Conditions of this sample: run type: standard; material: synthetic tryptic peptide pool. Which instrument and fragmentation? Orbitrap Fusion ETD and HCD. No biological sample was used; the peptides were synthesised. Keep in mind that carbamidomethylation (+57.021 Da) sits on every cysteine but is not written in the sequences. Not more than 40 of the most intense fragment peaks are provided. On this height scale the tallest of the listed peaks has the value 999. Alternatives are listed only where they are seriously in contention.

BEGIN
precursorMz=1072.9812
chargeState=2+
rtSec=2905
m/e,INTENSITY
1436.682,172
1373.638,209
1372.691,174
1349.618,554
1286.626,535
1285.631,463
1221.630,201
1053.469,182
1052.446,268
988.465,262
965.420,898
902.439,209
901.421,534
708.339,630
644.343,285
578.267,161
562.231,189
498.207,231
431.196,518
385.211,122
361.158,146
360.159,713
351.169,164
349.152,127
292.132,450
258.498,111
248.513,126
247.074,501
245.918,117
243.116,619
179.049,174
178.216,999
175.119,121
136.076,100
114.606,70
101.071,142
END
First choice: MDLMAFSPSLSPCPIM(ox)M(ox)GK
Probability correct: 98%
Mods: oxidation on M16 and oxidation on M17 | Calculated monoisotopic mass: 2143.9484 Da | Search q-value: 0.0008 | Measured neutral mass: 2143.948 Da | Residues the ladder does not order: M1-D2, M4-A5, P8-L10, P12-C13, P14-I15, M17-K19
Matched peaks: b2 (247.074), y3 (351.169), b3 (360.159), b3+i (361.158), int(SPSL) (385.211), int(DLMA) (431.196), y4 (498.207), b5 (562.231), y6-64 (644.343), y6 (708.339), y8-64 (901.421), y8-64+i (902.439), y8 (965.420), y9-64 (988.465), y9 (1052.446), y12-64 (1285.631), y12-64+i (1286.626), y12 (1349.618), y13 (1436.682)